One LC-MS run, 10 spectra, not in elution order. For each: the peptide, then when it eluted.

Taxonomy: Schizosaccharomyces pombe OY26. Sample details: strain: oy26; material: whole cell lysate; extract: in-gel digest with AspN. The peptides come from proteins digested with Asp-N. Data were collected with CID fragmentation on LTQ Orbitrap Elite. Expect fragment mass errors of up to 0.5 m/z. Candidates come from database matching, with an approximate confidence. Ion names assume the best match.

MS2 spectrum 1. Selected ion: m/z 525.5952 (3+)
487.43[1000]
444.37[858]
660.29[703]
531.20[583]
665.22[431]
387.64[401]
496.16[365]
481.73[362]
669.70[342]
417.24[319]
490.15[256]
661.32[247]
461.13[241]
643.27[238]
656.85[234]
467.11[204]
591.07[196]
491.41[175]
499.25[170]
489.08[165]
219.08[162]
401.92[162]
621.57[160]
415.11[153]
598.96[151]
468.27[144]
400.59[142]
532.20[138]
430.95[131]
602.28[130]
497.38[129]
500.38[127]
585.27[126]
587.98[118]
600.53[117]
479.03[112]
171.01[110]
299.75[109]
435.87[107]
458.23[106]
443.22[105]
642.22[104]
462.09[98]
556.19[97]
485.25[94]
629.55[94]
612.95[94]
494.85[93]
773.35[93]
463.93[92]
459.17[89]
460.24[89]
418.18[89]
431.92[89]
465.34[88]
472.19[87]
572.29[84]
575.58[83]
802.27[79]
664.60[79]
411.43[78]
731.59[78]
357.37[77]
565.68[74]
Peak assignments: 417.24 [y4] | 531.20 [y5 +N] | 660.29 [y6 +E] | 773.35 [y7 +I] | 387.64 [y7++] | 629.55 [y11++] | 602.28 [b5] | 731.59 [b6 +E] | 802.27 [b7 +A] | 401.92 [b7++] | 458.23 [b8++ +I] | 496.16 [b13+++] | 643.27 [y6-NH3] | 585.27 [b5-NH3] | 219.08 [a2] | 487.43 [y9++ or y13+++] | 665.22 [b12++ or y12++] | 418.18 [y4 13C] | 532.20 [y5 13C] | 661.32 [y6 13C]
ID: DMARKEAIENGNRA 99%
tR = 35.8 min

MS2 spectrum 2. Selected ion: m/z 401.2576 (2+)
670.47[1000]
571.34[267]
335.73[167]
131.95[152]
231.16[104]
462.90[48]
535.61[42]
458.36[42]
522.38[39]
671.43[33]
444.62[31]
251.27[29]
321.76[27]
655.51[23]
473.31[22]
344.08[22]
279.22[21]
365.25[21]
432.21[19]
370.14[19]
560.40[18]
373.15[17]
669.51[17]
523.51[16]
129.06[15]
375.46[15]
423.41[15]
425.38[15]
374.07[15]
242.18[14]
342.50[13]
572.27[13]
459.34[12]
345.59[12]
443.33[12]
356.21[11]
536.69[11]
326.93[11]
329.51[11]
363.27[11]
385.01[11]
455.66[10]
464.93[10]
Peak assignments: 131.95 [y1 +L] | 231.16 [y2 +V] | 344.08 [y3 +I] | 473.31 [y4 +E] | 458.36 [b4] | 571.34 [b5 +I] | 670.47 [b6 +V] | 335.73 [b6++] | 655.51 [y6-H2O] | 459.34 [b4 13C] | 572.27 [b5 13C] | 671.43 [b6 13C]
ID: KLSEIVL 95%; else KITDLVL 5%
tR = 72.0 min

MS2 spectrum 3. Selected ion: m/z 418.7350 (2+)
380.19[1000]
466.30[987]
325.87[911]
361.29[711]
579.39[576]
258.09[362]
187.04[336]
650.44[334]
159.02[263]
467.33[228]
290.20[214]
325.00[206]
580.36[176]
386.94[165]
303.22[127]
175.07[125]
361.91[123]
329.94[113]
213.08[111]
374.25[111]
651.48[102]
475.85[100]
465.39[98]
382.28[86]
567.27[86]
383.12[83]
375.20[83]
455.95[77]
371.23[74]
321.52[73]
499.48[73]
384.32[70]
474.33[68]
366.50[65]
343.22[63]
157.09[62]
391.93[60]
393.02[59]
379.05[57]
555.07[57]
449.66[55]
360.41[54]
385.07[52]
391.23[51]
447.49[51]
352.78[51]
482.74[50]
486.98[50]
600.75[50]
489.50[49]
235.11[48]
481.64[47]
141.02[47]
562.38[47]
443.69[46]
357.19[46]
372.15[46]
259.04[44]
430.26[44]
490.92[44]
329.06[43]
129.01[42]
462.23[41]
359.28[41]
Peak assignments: 175.07 [y1 +R] | 303.22 [y2 +K] | 466.30 [y3 +Y] | 579.39 [y4 +L] | 290.20 [y4++] | 650.44 [y5 +A] | 325.87 [y5++] | 361.29 [y6++ +A] | 187.04 [b2 +DA] | 258.09 [b3 +A] | 371.23 [b4 +L] | 157.09 [y1-H2O] | 562.38 [y4-NH3] | 159.02 [a2] | 343.22 [a4] | 467.33 [y3 13C] | 580.36 [y4 13C] | 651.48 [y5 13C]
ID: DAALYKR 99%
tR = 34.8 min

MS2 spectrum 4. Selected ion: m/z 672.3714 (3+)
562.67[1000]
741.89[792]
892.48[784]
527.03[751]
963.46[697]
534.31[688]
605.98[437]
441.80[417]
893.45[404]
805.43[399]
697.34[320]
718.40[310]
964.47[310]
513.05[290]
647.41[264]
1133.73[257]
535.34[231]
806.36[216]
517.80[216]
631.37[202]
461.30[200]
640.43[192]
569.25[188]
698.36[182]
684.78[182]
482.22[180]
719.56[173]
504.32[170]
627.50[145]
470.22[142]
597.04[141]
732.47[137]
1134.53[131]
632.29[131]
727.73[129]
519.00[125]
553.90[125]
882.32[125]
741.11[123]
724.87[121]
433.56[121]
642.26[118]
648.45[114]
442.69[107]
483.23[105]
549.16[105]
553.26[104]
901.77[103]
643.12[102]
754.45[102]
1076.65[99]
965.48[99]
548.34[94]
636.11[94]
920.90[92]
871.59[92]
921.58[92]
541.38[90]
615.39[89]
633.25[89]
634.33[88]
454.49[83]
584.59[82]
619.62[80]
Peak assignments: 534.31 [y4] | 647.41 [y5 +L] | 718.40 [y6 +A] | 805.43 [y7 +S] | 892.48 [y8 +S] | 963.46 [y9 +A] | 1076.65 [y10 +I] | 631.37 [y12++ +KG] | 901.77 [y17++] | 569.25 [b5] | 697.34 [b6 +K] | 754.45 [b7 +G] | 441.80 [b8++ +K] | 470.22 [b9++ +G] | 527.03 [b10++ +I] | 562.67 [b11++ +A] | 605.98 [b12++ +S] | 684.78 [b14++ +SA] | 741.89 [b15++ +L] | 871.59 [b17++ +PY] | 920.90 [b18++ +V] | 640.43 [b13-H2O++] | 482.22 [b4 or y9++] | 535.34 [y4 13C] | 648.45 [y5 13C] | 698.36 [b6 13C] | 719.56 [y6 13C] | 806.36 [y7 13C] | 893.45 [y8 13C] | 964.47 [y9 13C]
ID: GRMHSKGKGIASSALPYVR 99%
tR = 43.7 min

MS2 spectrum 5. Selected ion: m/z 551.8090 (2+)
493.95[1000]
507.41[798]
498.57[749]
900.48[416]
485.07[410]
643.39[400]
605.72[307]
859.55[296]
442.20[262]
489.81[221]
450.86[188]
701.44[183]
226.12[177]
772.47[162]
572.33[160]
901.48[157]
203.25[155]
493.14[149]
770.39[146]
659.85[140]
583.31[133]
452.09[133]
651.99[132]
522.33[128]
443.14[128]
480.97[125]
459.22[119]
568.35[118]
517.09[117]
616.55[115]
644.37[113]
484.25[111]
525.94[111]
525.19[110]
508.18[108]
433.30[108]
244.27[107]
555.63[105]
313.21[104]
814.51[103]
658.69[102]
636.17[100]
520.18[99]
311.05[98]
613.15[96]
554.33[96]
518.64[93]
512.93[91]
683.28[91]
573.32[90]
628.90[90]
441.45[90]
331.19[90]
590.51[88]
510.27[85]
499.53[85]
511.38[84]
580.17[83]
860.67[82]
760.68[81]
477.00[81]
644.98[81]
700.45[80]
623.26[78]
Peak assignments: 203.25 [y2 +LA] | 644.37 [y6] | 859.55 [y8 +SK] | 244.27 [b2 +DK] | 459.22 [b4 +SK] | 572.33 [b5 +I] | 701.44 [b6 +E] | 900.48 [b8 +AQ] | 507.41 [b9++ +L] | 226.12 [b2-H2O] | 442.20 [b4-NH3] | 554.33 [b5-H2O] | 313.21 [b3-H2O or y3-H2O] | 331.19 [y3 or b3] | 772.47 [y7 or b7] | 860.67 [y8 13C] | 901.48 [b8 13C]
ID: DKSKIEAQLA 99%
tR = 46.2 min

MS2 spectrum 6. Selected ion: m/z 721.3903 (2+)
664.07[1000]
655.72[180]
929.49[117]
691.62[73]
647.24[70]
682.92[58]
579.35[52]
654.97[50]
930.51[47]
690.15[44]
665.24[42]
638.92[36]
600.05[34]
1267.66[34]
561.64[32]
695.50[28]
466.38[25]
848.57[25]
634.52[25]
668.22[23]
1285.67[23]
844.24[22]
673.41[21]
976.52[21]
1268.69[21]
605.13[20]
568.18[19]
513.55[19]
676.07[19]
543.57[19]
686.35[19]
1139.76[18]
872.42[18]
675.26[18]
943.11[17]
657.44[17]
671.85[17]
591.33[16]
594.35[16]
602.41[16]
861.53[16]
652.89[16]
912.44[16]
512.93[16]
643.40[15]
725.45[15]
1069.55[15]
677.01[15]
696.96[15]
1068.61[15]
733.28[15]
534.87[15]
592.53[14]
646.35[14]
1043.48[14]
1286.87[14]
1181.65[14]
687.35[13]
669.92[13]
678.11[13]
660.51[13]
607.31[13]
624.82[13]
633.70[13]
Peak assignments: 466.38 [y3 +YQR] | 929.49 [y7] | 600.05 [y9++ +LR] | 664.07 [y10++ +K] | 848.57 [b7] | 976.52 [b8 +K] | 1267.66 [b10 +YQ] | 655.72 [y10-NH3++] | 930.51 [y7 13C] | 1268.69 [b10 13C]
ID: DKLRGFMKYQR 99%
tR = 45.6 min

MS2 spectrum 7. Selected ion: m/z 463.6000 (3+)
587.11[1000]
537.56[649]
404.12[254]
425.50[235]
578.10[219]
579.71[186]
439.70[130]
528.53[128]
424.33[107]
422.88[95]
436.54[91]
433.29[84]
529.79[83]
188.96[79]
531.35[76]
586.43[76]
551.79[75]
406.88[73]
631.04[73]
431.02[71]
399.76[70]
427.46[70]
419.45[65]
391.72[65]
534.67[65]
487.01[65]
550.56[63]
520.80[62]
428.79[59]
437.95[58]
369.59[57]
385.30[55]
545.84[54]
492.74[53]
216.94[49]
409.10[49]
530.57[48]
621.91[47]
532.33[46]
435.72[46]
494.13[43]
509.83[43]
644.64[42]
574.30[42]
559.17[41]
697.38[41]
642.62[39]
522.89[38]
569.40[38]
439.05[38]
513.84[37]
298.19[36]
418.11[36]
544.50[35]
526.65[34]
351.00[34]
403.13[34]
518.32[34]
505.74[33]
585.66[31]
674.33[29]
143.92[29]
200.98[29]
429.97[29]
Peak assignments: 531.35 [y5] | 537.56 [y10++] | 587.11 [y11++ +V] | 425.50 [y12+++ +T] | 528.53 [y10-H2O++]
ID: DTVSRVSLKQGAK 99%
tR = 37.5 min

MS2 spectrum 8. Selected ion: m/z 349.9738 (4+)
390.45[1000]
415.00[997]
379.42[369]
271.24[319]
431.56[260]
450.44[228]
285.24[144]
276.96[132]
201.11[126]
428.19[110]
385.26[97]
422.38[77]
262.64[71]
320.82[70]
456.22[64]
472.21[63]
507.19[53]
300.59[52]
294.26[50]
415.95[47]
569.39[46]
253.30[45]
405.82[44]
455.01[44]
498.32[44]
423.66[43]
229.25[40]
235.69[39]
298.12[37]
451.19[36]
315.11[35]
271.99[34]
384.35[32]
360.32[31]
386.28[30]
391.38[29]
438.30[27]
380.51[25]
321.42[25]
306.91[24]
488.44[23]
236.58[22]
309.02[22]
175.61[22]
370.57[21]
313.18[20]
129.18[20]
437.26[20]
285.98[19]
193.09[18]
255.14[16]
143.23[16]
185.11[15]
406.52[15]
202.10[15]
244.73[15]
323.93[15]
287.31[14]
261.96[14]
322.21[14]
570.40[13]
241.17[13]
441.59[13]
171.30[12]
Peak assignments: 360.32 [y3 +GRK] | 488.44 [y4 +K] | 379.42 [y7++ +AVV] | 415.00 [y8++ +A] | 276.96 [y8+++] | 450.44 [y9++ +A] | 390.45 [y11+++ +RL] | 428.19 [y12+++ +L] | 229.25 [b2 +DL] | 385.26 [b3 +R] | 498.32 [b4 +L] | 201.11 [a2] | 285.24 [y2-H2O or b5++] | 386.28 [b3 13C]
ID: DLRLAAAVVKGRK 99%
tR = 48.6 min

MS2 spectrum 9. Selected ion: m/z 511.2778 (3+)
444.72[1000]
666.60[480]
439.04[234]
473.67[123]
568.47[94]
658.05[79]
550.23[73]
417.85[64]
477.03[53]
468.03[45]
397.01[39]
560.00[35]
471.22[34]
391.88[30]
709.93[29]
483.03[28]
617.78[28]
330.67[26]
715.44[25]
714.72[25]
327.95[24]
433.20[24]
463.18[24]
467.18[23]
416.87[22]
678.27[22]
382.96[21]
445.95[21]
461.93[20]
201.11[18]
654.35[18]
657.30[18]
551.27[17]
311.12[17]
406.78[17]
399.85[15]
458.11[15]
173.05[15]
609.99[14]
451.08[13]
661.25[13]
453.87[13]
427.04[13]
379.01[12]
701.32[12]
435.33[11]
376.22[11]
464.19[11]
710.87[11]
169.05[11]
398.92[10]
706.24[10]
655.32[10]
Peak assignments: 463.18 [y4] | 550.23 [y5 +S] | 678.27 [y6 +Q] | 568.47 [y10++] | 617.78 [y11++ +V] | 666.60 [y12++ +P] | 444.72 [y12+++] | 709.93 [y13++ +S] | 473.67 [y13+++] | 439.04 [y12-NH3+++ or y12-H2O+++] | 551.27 [y5 13C]
ID: LSPVKSNKQSSSRN 99%
tR = 26.7 min

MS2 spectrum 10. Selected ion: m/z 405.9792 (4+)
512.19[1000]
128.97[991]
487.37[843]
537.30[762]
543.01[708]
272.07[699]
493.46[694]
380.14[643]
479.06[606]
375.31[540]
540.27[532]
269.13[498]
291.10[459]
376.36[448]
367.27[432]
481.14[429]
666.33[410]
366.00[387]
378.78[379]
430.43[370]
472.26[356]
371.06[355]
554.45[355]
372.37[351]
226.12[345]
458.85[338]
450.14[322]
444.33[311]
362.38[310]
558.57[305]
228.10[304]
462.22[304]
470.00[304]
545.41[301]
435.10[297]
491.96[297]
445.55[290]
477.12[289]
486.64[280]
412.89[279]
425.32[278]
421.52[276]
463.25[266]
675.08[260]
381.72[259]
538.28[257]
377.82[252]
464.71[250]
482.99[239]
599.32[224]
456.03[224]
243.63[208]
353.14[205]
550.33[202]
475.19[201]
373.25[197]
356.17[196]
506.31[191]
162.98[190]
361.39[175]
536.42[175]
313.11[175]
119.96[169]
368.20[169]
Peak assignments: 162.98 [y2 +SG] | 291.10 [y3 +K] | 537.30 [y5 +FV] | 381.72 [y7++ +PK] | 425.32 [y8++ +S] | 554.45 [y10++ +EE] | 675.08 [y12++ +KI] | 512.19 [y14+++ +GK] | 430.43 [b8++] | 479.06 [b9++ +P] | 543.01 [b10++ +K] | 377.82 [b7-H2O++] | 119.96 [imm F] | 538.28 [y5 13C]
ID: SGKKIEESPKFVKSG 99%
tR = 35.3 min